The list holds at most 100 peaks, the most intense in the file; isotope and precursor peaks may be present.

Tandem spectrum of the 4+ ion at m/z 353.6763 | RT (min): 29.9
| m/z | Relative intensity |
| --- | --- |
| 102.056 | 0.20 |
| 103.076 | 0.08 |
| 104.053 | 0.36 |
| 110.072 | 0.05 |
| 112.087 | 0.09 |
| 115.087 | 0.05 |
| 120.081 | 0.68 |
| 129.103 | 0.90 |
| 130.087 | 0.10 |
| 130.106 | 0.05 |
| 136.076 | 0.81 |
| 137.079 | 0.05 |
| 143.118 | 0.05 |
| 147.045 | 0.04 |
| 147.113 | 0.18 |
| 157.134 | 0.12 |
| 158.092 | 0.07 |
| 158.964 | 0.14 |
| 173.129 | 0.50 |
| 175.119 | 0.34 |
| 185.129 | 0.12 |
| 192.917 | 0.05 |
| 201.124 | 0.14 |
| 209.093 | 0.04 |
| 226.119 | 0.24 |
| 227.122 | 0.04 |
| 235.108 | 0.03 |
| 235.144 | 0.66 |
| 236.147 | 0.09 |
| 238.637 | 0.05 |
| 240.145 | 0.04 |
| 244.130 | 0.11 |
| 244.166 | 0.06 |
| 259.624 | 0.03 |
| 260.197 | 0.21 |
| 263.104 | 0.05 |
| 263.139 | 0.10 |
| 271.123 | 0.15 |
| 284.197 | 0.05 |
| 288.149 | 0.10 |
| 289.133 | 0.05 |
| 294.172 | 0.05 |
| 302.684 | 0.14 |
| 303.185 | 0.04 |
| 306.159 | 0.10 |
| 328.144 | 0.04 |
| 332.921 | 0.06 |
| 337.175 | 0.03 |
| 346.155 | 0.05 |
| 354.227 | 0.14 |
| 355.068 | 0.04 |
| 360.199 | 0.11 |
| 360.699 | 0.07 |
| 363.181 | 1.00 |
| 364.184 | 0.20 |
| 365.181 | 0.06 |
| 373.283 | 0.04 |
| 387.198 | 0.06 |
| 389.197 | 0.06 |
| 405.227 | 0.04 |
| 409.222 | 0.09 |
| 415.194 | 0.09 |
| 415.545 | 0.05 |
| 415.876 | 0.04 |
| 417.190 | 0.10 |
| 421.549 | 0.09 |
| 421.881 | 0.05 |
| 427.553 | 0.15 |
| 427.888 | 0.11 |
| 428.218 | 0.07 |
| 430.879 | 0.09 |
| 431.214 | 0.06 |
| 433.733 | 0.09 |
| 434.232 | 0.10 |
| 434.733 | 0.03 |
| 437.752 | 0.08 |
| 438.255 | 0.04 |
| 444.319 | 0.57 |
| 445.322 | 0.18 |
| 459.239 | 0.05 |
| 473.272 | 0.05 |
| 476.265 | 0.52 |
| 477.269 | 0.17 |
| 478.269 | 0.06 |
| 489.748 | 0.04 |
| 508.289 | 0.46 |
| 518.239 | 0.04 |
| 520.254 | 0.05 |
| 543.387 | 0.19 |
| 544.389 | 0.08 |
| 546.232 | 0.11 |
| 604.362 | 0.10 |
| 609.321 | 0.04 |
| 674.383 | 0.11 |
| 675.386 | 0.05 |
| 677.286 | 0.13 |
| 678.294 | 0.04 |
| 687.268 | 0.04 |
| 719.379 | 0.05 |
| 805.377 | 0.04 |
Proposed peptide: MREEFDKIGMR
Reliability: 0.99
Modified residues: none | Chemical formula: C59H98N18O18S2 | Explained intensity: 41% | Bonds covered: 10 of 10 | Protein's organism: Homo sapiens | Precursor neutral mass: 1410.676 Da | Order taken from the database: none
Peak annotations:
| m/z | ion |
|---|---|
| 363.181 | y3 |
| 120.081 | immonium F |
| 476.265 | y4 |
| 104.053 | immonium M |
| 175.119 | y1 |
| 102.056 | immonium E |
| 364.184 | y3 isotope |
| 477.269 | y4 isotope |
| 427.553 | y10+++ |
| 271.123 | b2-NH3 |
| 302.684 | y5++ |
| 360.199 | y6++ |
| 427.888 | y10+++ isotope |
| 546.232 | b4 |
| 417.190 | b3 |
| 306.159 | y2 |
| 288.149 | b2 |
| 604.362 | y5 |
| 434.232 | y7++ isotope |
| 433.733 | y7++ |
| 415.194 | internal-REE |
| 112.087 | immonium R-NH3 |
| 428.218 | y10+++ 2nd isotope |
| 158.092 | y1-NH3 |
| 360.699 | y6++ isotope |
| 389.197 | a3 |
| 478.269 | y4 2nd isotope |
| 238.637 | y4++ |
| 346.155 | y3-NH3 |
| 719.379 | y6 |
| 459.239 | y4-NH3 |
| 294.172 | y5-NH3++ |
| 289.133 | y2-NH3 |
| 518.239 | a4 |
| 303.185 | y5++ isotope |
| 434.733 | y7++ 2nd isotope |

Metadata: This one is from Homo sapiens. Recorded for this sample: strain: HEK293T; medium: DMEM with 10% fetal calf serum and 2 mM glutamine; method: Q Exactive, HCD, label-free. Proteolysis: trypsin. Fragmentation: HCD.